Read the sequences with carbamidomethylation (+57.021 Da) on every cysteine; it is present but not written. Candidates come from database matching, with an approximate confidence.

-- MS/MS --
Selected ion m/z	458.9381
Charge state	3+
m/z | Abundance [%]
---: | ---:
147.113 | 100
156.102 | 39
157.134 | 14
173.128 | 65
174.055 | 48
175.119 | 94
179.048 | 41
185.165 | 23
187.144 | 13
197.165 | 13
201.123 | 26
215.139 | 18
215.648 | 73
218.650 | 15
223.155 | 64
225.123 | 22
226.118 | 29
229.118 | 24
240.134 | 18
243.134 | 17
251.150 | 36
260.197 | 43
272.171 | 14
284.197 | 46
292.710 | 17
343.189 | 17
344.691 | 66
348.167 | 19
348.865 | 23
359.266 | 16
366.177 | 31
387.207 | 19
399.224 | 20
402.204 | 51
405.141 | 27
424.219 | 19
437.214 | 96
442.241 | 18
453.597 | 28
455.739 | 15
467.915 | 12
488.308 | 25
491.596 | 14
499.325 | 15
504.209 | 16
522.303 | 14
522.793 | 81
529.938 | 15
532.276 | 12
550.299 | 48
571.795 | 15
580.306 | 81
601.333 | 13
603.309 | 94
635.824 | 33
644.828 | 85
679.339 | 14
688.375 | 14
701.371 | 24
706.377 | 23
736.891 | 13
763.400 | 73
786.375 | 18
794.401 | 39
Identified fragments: 147.11 [y(1)], 260.20 [y(2)], 359.27 [y(3)], 488.31 [y(4)], 706.38 [y(5)], 763.40 [y(6)], 499.33 [b(4)], 344.69 [y(5)-H2O^2+]
Plausible peptides:
1. KKIELGW[+31.9898]EVIK (confidence 0.90)
Mods: dioxidation on W7 | Elemental formula: C64H107N15O18 | Precursor mass error: +0.4 ppm | Matched intensity: 17% | Measured neutral mass: 1373.792 Da | Order taken from the database: K1-E4

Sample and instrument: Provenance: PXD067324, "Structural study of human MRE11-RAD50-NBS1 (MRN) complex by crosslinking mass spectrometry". Sample from Homo sapiens. Recorded for this sample: material: purified recombinant MRN complex with ATM and DNA; strain: Expi293F (expression host); treatment: BS3 crosslinking with 80 bp dsDNA, ATP and ATM; extract: in-gel trypsin digest. Protease: trypsin. Measurements were performed with Orbitrap Exploris 480 as the instrument. Note that fragments of known charge are reported as if singly charged.